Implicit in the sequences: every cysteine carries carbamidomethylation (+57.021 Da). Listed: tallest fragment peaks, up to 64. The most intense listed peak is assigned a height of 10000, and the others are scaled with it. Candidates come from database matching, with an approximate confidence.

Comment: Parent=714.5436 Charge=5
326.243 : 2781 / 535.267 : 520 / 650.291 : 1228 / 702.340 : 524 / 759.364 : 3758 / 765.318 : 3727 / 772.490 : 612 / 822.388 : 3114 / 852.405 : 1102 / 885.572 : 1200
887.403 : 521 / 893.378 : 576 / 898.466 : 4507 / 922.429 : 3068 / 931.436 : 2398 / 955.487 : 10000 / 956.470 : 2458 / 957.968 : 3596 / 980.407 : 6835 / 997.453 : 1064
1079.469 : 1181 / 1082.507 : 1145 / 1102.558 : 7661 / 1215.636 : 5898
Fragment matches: y4 = 535.267; y5 = 650.291; b13(2+) = 702.340; b14(2+) = 759.364; y6 = 765.318; b15(2+) = 852.405; b16-NH3(2+) = 887.403; y7 = 893.378; b17-H2O(2+) = 922.429; b17(2+) = 931.436; y8 = 980.407; y9 = 1079.469
Best candidate: AAFEHAQAHQQLANWSAMLGLAAAVSQDDTMQR via the M+1 peak
ID confidence: very likely
Mods: none
Chemical formula: C152H235N47O49S2
Bonds covered: 10 of 32
Measured neutral mass: 3567.682 Da (M+1 peak)
Order not shown by the fragments: A1-A13, S16-A17, M18-A24, T30-R33
Probably mixed in: VILFGPFATFSTK (2+, m/z 714.40): b3 = 326.243; y8 = 898.466; y9 = 955.487; y10 = 1102.558; y11 = 1215.636

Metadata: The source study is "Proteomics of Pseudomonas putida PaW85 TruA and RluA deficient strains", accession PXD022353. The sample originates from Pseudomonas putida KT2440. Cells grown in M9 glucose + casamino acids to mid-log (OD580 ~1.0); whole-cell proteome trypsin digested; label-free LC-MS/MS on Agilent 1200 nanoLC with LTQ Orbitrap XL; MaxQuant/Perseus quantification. Recorded for this sample: strain: PaW85 (KT2440 isogenic); material: whole cells; genotype: truA deletion; medium: M9 glucose + casamino acids; time: mid-log phase. The peptides result from digestion with trypsin. Note that the instrument was LTQ Orbitrap XL.